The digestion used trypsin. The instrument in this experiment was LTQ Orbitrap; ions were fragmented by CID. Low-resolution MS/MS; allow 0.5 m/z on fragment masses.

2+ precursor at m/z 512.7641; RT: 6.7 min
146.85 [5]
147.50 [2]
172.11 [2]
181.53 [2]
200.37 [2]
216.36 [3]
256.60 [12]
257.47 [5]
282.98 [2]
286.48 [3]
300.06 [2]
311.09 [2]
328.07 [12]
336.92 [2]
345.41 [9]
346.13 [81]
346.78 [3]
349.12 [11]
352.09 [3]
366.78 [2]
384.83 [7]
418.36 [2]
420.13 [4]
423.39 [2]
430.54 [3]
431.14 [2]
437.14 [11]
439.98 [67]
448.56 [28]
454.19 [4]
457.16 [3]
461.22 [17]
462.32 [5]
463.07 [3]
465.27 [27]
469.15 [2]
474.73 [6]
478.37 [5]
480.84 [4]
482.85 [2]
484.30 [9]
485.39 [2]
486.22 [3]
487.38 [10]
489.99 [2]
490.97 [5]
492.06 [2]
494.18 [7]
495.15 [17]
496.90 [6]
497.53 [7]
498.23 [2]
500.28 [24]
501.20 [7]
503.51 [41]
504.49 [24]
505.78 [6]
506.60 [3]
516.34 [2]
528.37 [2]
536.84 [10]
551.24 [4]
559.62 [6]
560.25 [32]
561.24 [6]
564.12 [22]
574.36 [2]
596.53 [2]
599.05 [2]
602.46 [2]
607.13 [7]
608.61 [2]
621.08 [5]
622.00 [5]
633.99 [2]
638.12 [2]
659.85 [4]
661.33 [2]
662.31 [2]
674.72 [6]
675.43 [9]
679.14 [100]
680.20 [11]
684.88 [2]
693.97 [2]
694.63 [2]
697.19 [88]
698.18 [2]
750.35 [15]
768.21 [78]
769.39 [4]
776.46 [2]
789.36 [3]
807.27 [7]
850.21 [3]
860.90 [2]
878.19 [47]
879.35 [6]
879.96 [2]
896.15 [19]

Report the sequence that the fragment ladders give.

The precursor ion (m/z 512.7641, charge 2+) has a neutral mass of 1023.514 Da.

y ions, from the C-terminus, starting at water plus a proton (19.018):
y1 146.85: +127.83 = K/Q
y? 346.13: +199.28 = a gap that fits A + K/Q (order open)
y? 461.22: +115.09 = D
y? 560.25: +99.03 = V
y? 697.19: +136.94 = H
y? 768.21: +71.02 = A
y? 896.15: +127.94 = K/Q
MH+ exceeds the last y ion by 128.37, corresponding to a gap that fits K/Q, or A + G (order open)

We read the b series from the N-terminus, starting from a proton (1.007):
b? 328.07: +327.06 = a gap that this step does not resolve
b? 465.27: +137.20 = H
b? 564.12: +98.85 = V
b? 679.14: +115.02 = D
b? 807.27: +128.13 = a gap that fits K/Q, or A + G (order open)
b? 878.19: +70.92 = A
From the last b ion up to MH+ less water: 128.32 = K/Q

The steps fix {128.37}(K/Q)AHVD{128.13}A(K/Q), where a mass stands for residues that they leave open.

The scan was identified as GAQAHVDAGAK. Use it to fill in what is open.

Gap 128.37 -> GA (128.059)
Gap 128.13 -> AG (128.059)
The whole peptide comes to 1023.510 Da, against 1023.514 measured.

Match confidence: near certain, 99%
Fragment matches: 146.85 is y1; 300.06 is a4; 311.09 is b4-NH3; 328.07 is b4; 346.13 is y4; 349.12 is y7(2+); 437.14 is a5; 439.98 is b10(2+) or y9-H2O(2+); 448.56 is y9(2+); 461.22 is y5; 462.32 is y5 isotope; 465.27 is b5; 484.30 is y10(2+); 503.51 is p-H2O(2+); 560.25 is y6; 561.24 is y6 isotope; 564.12 is b6; 679.14 is b7; 680.20 is b7 isotope; 697.19 is y7; 698.18 is y7 isotope; 750.35 is b8 or y8-H2O; 768.21 is y8; 769.39 is y8 isotope; 807.27 is b9; 878.19 is b10; 896.15 is y9